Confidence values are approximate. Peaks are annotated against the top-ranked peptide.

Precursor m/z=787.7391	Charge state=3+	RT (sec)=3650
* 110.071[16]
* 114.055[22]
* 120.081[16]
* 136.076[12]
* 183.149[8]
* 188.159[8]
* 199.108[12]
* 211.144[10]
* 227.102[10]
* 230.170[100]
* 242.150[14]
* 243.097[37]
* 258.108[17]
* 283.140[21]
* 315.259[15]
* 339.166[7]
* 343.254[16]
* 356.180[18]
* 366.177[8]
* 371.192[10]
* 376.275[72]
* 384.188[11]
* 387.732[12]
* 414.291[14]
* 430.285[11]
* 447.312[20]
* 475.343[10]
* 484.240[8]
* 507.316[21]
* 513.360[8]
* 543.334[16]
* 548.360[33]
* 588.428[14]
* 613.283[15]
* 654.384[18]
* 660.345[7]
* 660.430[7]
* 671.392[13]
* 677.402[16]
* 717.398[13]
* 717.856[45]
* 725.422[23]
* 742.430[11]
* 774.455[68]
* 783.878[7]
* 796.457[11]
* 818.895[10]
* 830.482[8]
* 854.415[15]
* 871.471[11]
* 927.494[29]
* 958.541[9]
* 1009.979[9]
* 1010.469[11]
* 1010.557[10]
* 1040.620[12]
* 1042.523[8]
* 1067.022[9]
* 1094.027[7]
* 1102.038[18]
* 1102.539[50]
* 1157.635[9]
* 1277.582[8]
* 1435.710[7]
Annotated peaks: tag ion at 230.170, y1 at 376.275, b10^2 at 717.856, y6 at 927.494, y4 at 725.422, y2 at 507.316, y3 at 654.384, Imm-F at 120.081, b3 at 543.334, b1 at 343.254, b13^2 at 854.415, a1 at 315.259, b2 at 414.291, b4 at 671.392, Imm-Y at 136.076, y5 at 796.457, b5 at 742.430, b6 at 871.471, b12^2 at 818.895, y15^2 at 1009.979, y7 at 1042.523, b9^2 at 660.345
Candidate: [+229.1629]-LAEQAERYEDMAAFMK[+229.1629]
Conf.: 0.99
Chemical formula: C98[13C]8H167N23[15N]2O31S2
Error: +1.9 ppm
Intensity explained: 44%
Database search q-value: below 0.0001
Source protein: 14-3-3 protein sigma (Sfn, O70456)
Location: 12-27
Order not fixed by the main ion series: R7-E9

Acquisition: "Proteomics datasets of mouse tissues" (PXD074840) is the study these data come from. In terms of species, the sample is from Mus musculus. Tissue-resolved proteome and N-glycoproteome atlas of adult male and female C57BL/6N mice across many tissues. Each tissue was analysed as a TMT 11-plex set of five males and five females plus a pooled reference. Experimental condition: strain: C57BL/6N; sex: male and female mixed in TMT set. Proteolysis was carried out with trypsin. How were the spectra acquired? On Orbitrap Exploris 240, using HCD.